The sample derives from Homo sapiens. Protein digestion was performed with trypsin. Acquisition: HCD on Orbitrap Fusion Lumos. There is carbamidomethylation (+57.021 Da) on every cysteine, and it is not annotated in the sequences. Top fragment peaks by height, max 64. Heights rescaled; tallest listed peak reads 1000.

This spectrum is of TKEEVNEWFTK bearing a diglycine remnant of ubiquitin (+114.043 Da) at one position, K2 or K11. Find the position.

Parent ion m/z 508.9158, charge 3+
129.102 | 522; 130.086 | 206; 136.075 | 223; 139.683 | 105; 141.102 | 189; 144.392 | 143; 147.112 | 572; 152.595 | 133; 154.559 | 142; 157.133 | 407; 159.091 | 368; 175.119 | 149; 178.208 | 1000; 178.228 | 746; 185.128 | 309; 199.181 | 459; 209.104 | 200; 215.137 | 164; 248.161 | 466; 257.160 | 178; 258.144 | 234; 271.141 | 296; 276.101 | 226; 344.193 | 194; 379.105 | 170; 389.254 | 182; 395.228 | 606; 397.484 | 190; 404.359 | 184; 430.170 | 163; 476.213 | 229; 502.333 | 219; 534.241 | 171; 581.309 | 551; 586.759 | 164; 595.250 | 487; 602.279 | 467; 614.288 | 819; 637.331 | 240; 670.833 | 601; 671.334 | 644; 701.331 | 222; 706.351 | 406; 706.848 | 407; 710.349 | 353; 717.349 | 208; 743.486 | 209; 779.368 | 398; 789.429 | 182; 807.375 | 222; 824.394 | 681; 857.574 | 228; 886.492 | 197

Placement on K2 fits y1 at 147.112, y3 at 395.228 and y4 at 581.309; placement on K11 does not. Site assignment: K2 (TK[+114.0429]EEVNEWFTK).

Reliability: 0.99
Marked peaks: 129.102 is y1-H2O; 130.086 is y1-NH3; 147.112 is y1; 159.091 is imm. W; 248.161 is y2; 344.193 is b2; 395.228 is y3; 430.170 is NEW internal; 581.309 is y4; 602.279 is b4; 710.349 is y5; 807.375 is y6-NH3; 824.394 is y6